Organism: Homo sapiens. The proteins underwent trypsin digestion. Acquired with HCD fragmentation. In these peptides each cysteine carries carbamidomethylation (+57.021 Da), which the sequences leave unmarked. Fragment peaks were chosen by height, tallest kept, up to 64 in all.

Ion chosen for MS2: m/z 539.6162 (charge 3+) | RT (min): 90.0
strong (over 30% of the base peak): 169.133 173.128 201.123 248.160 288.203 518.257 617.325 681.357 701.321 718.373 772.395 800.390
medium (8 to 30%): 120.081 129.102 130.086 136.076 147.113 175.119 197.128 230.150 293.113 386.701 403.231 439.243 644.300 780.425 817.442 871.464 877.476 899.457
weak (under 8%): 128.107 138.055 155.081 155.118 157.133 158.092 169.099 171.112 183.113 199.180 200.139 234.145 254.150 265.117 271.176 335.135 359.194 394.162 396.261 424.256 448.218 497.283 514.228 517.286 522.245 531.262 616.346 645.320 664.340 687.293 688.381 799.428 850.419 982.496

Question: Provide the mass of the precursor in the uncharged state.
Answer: Take the m/z, subtract 1.00728, multiply what remains by 3, and you get 1615.827 Da.

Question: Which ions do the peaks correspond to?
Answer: y(1) +R (175.119), y(2) +L (288.203), y(3) +D (403.231), y(4) +D (518.257), y(5) +V (617.325), y(6) +T (718.373), y(7) +V (817.442), b(6) (644.300), b(7) +G (701.321), b(8) +V (800.390), b(9) +V (899.457), y(1)-17 (158.092), y(2)-17 (271.176), y(7)-18 (799.428), b(10)-18 (982.496), a(2) (201.123), a(8) (772.395), a(9) (871.464)

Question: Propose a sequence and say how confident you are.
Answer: LDRSGDGVVTVDDLR (0.90)

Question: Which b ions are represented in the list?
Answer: b6, b7, b8 and b9.